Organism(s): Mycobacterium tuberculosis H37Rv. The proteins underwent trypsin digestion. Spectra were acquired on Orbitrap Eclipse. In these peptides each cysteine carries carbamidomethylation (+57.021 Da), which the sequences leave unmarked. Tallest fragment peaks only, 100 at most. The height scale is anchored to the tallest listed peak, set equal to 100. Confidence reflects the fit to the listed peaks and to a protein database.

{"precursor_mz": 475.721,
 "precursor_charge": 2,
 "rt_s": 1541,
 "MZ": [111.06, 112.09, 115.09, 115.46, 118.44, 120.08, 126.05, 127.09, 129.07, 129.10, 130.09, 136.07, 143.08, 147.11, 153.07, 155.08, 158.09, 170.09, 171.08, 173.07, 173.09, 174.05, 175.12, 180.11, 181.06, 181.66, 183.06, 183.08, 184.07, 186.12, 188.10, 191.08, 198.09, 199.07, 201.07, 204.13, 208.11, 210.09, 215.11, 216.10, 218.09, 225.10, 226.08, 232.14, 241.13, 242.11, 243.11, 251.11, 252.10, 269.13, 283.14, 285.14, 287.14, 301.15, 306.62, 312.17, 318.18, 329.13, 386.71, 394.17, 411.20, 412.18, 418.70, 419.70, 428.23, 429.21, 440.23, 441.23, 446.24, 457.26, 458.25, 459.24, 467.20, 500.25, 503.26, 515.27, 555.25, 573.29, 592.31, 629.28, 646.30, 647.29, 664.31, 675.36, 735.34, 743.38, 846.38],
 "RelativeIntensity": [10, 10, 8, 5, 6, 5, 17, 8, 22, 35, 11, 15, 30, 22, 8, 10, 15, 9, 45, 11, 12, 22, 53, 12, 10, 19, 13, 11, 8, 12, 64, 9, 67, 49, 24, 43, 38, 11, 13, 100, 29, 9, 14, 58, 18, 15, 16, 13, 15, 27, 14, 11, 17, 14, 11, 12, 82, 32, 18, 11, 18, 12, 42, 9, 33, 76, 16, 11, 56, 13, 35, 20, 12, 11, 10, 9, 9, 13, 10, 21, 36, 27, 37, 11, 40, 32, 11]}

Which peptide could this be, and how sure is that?
NTAW[Dioxidation]QNGK
Confidence: 90%
Other contenders: none found

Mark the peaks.
129.10 y1-H2O, 130.09 y1-NH3, 147.11 y1, 186.12 y2-H2O, 188.10 a2, 198.09 b2-H2O, 199.07 b2-NH3, 204.13 y2, 215.11 internal QN-CO, 216.10 b2, 243.11 internal QN, 269.13 b3-H2O, 287.14 b3, 301.15 y3-NH3, 318.18 y3, 418.70 y7(2+), 428.23 y4-H2O, 429.21 y4-NH3, 446.24 y4, 467.20 prec-NH3(2+), 647.29 y5-NH3, 664.31 y5, 735.34 y6

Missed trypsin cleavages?
No.

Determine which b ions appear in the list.
b2 and b3.

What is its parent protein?
Glutamine synthetase (glnA1, P9WN39), residues 251 to 258.

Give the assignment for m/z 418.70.
m/z 418.70 is identified as y7(2+), representing the last 7 residues (TAWQNGK), charge 2+.